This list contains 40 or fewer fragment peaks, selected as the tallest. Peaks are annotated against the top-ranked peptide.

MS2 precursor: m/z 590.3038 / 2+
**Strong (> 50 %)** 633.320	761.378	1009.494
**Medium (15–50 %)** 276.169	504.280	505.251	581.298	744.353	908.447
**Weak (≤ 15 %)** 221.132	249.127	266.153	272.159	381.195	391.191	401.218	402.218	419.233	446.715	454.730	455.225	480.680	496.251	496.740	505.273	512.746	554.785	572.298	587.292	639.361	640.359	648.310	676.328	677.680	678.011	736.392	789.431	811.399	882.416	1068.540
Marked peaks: y2 +TR = 276.17, y3 +D = 391.19, y4 +L = 504.28, y5 +E = 633.32, y6 +Q = 761.38, y6^2 = 381.20, y7 +F = 908.45, y7^2 = 454.73, y8 +T = 1009.49, y8^2 = 505.25, y9^2 +V = 554.79, b3 +AVT = 272.16, b4 +F = 419.23, b6 +QE = 676.33, y6-17 = 744.35, y8-18^2 = 496.25, y8-17^2 = 496.74, b4-18 = 401.22, prec-18^2 = 581.30
Proposed sequence: AVTFQELDTR, probability 0.99
Modifications: none | Calculated mass: 1178.5932 Da | Intensity explained: 80% | Bonds covered: 8 of 9 | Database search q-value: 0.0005 | From protein: long-chain-fatty-acid--CoA ligase (SLC27A5, A6QM10) | Residues: 142-151 | Residues the ladder does not order: T9-R10

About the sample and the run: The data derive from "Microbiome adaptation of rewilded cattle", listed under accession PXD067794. The sample originates from Bos taurus. The sample: material: feces; setting: rewilded free-ranging herd, forest and coastal foraging; extract: microbial cell protein, in-gel tryptic digest. Proteolytic enzyme: trypsin. Measurements were performed with timsTOF Pro as the instrument.